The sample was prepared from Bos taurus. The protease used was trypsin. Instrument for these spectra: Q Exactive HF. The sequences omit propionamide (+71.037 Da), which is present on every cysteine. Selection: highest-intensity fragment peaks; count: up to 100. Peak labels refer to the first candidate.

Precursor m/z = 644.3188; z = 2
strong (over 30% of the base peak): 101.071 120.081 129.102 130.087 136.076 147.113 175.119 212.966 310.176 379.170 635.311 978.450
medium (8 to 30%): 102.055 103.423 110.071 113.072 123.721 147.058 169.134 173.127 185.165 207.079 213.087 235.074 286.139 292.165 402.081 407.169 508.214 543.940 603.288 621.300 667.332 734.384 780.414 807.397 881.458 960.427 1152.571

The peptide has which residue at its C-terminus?
It is lysine (K).

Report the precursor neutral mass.
(m/z − 1.00728) × 2 = 1286.623 Da.

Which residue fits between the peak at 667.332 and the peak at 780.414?
The separation is 113.082, consistent with leucine or isoleucine (L/I) at residue mass 113.084.

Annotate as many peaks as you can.
147.11: y1
310.18: y2
667.33: y5
780.41: y6
881.46: y7
213.09: b2
407.17: b4
508.21: b5
621.30: b6
734.38: b7
978.45: b9
129.10: y1-H2O
130.09: y1-NH3
292.17: y2-H2O
603.29: b6-H2O
379.17: a4
635.31: prec-H2O++
101.07: imm(Q)
102.06: imm(E)
110.07: imm(H)
136.08: imm(Y)

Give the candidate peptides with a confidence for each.
(pyro)-QTGHTLLEDYK
Assignment confidence: 90%

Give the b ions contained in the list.
b2, b4, b5, b6, b7 and b9.

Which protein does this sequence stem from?
Spartin (SPART, A0JNJ3), residues 619 to 629.

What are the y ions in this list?
y1, y2, y5, y6 and y7.